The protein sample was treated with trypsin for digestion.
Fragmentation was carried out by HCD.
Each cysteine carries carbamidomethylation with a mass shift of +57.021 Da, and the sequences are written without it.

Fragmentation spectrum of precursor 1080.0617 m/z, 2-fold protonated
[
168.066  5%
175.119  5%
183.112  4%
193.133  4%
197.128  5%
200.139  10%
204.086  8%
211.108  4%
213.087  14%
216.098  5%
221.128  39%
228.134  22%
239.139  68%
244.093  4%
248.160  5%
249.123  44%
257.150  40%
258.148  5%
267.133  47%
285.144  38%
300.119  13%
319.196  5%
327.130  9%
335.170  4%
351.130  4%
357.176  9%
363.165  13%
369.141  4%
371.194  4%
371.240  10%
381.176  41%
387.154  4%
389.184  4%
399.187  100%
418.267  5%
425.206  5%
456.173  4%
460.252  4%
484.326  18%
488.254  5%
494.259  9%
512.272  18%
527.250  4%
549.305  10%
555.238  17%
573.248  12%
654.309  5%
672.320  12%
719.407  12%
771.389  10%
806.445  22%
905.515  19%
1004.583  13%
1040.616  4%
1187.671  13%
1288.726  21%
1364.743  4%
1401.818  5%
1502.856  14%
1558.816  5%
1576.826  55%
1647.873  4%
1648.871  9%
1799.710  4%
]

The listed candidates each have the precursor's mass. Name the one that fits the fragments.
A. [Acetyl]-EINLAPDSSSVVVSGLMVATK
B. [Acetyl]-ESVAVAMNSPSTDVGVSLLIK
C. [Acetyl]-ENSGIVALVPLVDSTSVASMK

Pick A, [Acetyl]-EINLAPDSSSVVVSGLMVATK. Number of matched b and y ions: 14 for A, 0 for B and 0 for C.

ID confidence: 0.90
Annotated peaks: 248.160 (y2+); 319.196 (y3+); 418.267 (y4+); 549.305 (y5+); 719.407 (y7+); 806.445 (y8+); 905.515 (y9+); 1004.583 (y10+); 1364.743 (y14+); 1576.826 (y16+); 1647.873 (y17+); 285.144 (b2+); 399.187 (b3+); 512.272 (b4+); 1558.816 (y16-H2O+); 267.133 (b2-H2O+); 381.176 (b3-H2O+); 494.259 (b4-H2O+); 257.150 (a2+); 371.194 (a3+); 200.139 (IN-CO internal); 213.087 (PD internal); 228.134 (IN internal); 300.119 (PDS internal); 387.154 (PDSS internal); 389.184 (SGLM internal); 573.248 (PDSSSV internal)